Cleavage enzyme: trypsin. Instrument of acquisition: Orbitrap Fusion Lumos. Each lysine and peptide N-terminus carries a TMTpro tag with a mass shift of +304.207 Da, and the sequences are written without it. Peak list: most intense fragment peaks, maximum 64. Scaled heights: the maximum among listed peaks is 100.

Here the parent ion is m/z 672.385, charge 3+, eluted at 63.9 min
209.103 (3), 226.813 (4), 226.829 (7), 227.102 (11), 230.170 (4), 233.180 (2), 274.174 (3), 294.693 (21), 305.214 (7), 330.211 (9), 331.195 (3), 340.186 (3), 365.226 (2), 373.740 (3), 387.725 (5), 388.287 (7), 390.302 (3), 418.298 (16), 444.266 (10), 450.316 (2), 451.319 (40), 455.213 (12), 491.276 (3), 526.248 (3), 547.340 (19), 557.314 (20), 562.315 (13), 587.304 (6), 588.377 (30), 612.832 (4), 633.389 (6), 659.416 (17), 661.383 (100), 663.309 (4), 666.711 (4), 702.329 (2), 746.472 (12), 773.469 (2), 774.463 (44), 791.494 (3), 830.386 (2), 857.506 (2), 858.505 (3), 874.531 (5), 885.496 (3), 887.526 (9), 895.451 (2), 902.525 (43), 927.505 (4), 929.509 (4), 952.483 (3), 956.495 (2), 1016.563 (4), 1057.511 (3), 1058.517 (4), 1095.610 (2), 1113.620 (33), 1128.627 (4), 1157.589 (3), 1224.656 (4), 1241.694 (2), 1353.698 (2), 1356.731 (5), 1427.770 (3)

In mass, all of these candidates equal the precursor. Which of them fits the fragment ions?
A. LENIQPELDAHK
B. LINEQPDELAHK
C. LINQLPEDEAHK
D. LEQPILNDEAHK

A, i.e. LENIQPELDAHK. Matched b and y ions per candidate: 20 for A, 14 for B, 9 for C and 9 for D.

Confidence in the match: 0.99
Assigned peaks: 209.103 AH internal, 227.102 PE internal, 294.693 y2^2, 305.214 tag ion, 330.211 y3^2, 340.186 PEL internal, 387.725 y4^2, 390.302 a1, 418.298 b1, 444.266 y5^2, 451.319 y1, 455.213 PELD internal, 526.248 PELDA internal, 547.340 b2, 557.314 y7^2, 588.377 y2, 612.832 y8-NH3^2, 633.389 a3, 659.416 y3, 661.383 b3, 663.309 PELDAH internal, 666.711 parent-NH3^3, 746.472 a4, 774.463 b4, 874.531 a5, 885.496 b5-NH3, 887.526 y5, 902.525 b5, 1016.563 y6, 1095.610 y7-H2O, 1113.620 y7, 1128.627 b7, 1241.694 b8, 1356.731 b9, 1427.770 b10